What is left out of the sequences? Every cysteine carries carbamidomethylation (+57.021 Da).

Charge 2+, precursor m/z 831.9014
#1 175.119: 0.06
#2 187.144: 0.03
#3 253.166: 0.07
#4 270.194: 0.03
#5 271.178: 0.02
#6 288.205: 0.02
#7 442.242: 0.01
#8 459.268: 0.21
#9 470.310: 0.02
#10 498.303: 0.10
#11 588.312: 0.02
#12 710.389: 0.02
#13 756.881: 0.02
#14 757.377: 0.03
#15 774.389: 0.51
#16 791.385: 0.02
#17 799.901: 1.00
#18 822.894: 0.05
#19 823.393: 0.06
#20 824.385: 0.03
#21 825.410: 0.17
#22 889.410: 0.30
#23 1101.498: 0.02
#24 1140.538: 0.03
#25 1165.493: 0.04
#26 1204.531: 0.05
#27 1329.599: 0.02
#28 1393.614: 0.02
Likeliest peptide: LRVEM(+15.99)EDWEGNLR
Certainty: very high, 99%
Elemental formula: C70H111N21O24S
Calculated mass: 1661.7832 Da
Precursor mass error: +3.1 ppm
Matched intensity: 96%
Cleavages seen: 8 of 12
From protein: Angiopoietin-related protein 7 (ANGPTL7, O43827)
Location: 219-231
Measured neutral mass: 1661.788 Da
Order not fixed by the main ion series: L1-R2, V3-E4, M5-E6, G10-N11
Matched peaks: y1 +R (175.119), y2 +L (288.205), y4 +GN (459.268), y5 +E (588.312), y9 (1165.493), y11 +VE (1393.614), b2 +LR (270.194), b4 +VE (498.303), b6 +M(+15.99)E (774.389), b7 +D (889.410), b9 +WE (1204.531), y2-NH3 (271.178), y4-NH3 (442.242), y6-NH3 (757.377), y9-CH4SO (1101.498), b2-NH3 (253.166), b6-CH4SO (710.389), b7-CH4SO (825.410), b9-CH4SO (1140.538), a4 (470.310), prec-CH4SO++ (799.901), prec-H2O++ (822.894), prec-NH3++ (823.393)

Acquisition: Organism(s): Homo sapiens. Cleaved with trypsin. Frag. method: HCD.